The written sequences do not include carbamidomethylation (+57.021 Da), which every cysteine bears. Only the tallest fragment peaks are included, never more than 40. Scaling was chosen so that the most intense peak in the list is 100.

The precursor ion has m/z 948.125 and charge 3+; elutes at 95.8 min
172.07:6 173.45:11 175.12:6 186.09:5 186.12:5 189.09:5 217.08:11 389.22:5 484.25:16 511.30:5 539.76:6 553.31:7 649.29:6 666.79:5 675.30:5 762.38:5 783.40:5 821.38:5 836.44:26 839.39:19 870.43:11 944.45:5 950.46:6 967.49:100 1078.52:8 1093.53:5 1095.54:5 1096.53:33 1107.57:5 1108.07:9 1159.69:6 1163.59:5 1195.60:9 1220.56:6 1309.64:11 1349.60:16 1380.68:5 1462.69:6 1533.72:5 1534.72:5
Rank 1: GNTDEAISRFEELANVEPSTEYSRK (confidence 0.99)
Molecular formula: C120H188N34O46; Matched intensity: 71%; Bonds covered: 13 of 24; Protein match: Tetratricopeptide repeat protein (HMPREF0397_1026, D5RCU1); Species: Fusobacterium nucleatum; Residues whose order the peaks leave open: G1-N2, T3-E5, A6-R9, F10-E11, T20-E21, Y22-K25
Annotated peaks:
172.07,b2
186.09,AN internal
189.09,ST internal
217.08,TD internal
484.25,y8++
539.76,y9-H2O++
553.31,y4
666.79,b12-NH3++
675.30,b12++
783.40,y6
870.43,y7
944.45,b9
950.46,y8-NH3
967.49,y8
1078.52,y9-H2O
1096.53,y9
1163.59,y20++
1195.60,y10
1220.56,b11
1309.64,y11
1349.60,b12
1380.68,y12
1462.69,b13
1533.72,b14
1534.72,b14 iso1

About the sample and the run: Derived from Fusobacterium nucleatum subsp. nucleatum ATCC 23726. Experimental condition: strain: ATCC 23726; material: cells; genome: NZ_CP028109.1. Digested with trypsin. Acquired on Orbitrap Fusion with HCD.